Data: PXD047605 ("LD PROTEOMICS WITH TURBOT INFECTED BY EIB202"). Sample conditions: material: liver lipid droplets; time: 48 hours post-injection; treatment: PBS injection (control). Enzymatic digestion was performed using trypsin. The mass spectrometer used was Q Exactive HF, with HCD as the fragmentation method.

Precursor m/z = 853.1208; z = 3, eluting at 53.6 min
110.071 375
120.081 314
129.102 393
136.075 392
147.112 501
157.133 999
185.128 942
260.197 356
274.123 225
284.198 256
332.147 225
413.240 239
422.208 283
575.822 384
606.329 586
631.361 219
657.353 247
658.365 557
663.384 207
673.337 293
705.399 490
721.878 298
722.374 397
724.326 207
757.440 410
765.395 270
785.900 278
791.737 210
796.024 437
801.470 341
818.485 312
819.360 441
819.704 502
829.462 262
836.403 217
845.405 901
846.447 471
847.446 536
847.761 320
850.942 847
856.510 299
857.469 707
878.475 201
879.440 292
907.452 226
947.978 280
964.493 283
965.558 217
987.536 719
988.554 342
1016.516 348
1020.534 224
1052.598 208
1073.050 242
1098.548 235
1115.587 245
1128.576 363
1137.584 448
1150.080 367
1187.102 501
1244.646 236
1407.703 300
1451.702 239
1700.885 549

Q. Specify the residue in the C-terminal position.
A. Lysine [K].

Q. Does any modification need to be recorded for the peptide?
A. Yes. The peptide carries the following: carbamidomethylation on H7.

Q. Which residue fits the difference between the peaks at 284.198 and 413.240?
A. The gap is 129.042, which matches glutamate (E), residue mass 129.043.

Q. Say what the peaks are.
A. 147.11 (y1 +K) | 260.20 (y2 +L) | 631.36 (y5 +LEE) | 801.47 (y7 +GL) | 987.54 (y9 +GE) | 1115.59 (y10 +Q) | 1244.65 (y11 +E) | 1407.70 (y12 +Y) | 1700.89 (y15 +PPV) | 850.94 (y15 2+) | 947.98 (y16 2+ +H[Carbamidomethyl]) | 1016.52 (y17 2+ +H) | 1073.05 (y18 2+ +L) | 1137.58 (y19 2+ +E) | 1187.10 (y20 2+ +V) | 791.74 (y20 3+) | 185.13 (b2 +AL) | 284.20 (b3 +V) | 413.24 (b4 +E) | 663.38 (b6 +LH) | 857.47 (b7 +H[Carbamidomethyl]) | 575.82 (b10 2+ +PPV) | 657.35 (b11 2+ +Y) | 721.88 (b12 2+ +E) | 785.90 (b13 2+ +Q) | 907.45 (b16 2+ +GEG) | 1020.53 (b18 2+ +LL) | 129.10 (y1-H2O) | 1098.55 (y10-NH3) | 1128.58 (y19-H2O 2+) | 157.13 (a2) | 847.45 (p-NH3 3+) | 332.15 (int HH[Carbamidomethyl]) | 110.07 (Imm-H) | 136.08 (Imm-Y) | 722.37 (b12 2+ iso1)

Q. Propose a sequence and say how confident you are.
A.
#1 ALVELHH[Carbamidomethyl]PPVYEQGEGLLEELK (very likely)